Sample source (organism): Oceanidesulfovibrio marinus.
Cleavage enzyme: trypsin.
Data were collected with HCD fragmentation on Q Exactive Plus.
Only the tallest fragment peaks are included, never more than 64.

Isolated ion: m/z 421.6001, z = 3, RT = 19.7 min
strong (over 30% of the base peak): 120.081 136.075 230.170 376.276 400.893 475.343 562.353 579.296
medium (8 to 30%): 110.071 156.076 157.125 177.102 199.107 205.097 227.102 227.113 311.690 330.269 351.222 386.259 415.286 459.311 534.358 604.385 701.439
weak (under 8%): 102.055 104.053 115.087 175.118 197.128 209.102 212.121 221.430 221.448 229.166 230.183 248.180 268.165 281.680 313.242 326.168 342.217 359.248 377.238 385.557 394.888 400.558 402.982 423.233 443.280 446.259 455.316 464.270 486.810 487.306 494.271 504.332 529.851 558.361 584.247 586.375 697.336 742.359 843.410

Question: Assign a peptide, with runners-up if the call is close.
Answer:
- FGK[TMT6plex]PEVK[TMT6plex] 0.99

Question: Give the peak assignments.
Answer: 102.06 is immonium E; 120.08 is immonium F; 177.10 is a2; 205.10 is b2; 230.17 is whole tag; 281.68 is b3^2; 326.17 is internal PEV; 342.22 is y4-H2O^2; 351.22 is y4^2; 359.25 is y1-NH3; 376.28 is y1; 475.34 is y2; 529.85 is y5^2; 534.36 is a3; 558.36 is y6^2; 562.35 is b3; 586.38 is y3-H2O; 604.39 is y3; 701.44 is y4

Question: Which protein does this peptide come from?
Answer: Uncharacterized protein (DQK91_12080, A0A6P1ZIC1), residues 117 to 123.

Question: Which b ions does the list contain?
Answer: b2 and b3.

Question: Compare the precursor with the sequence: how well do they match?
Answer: From the calculated m/z, 421.6006, an error of -1.2 ppm follows.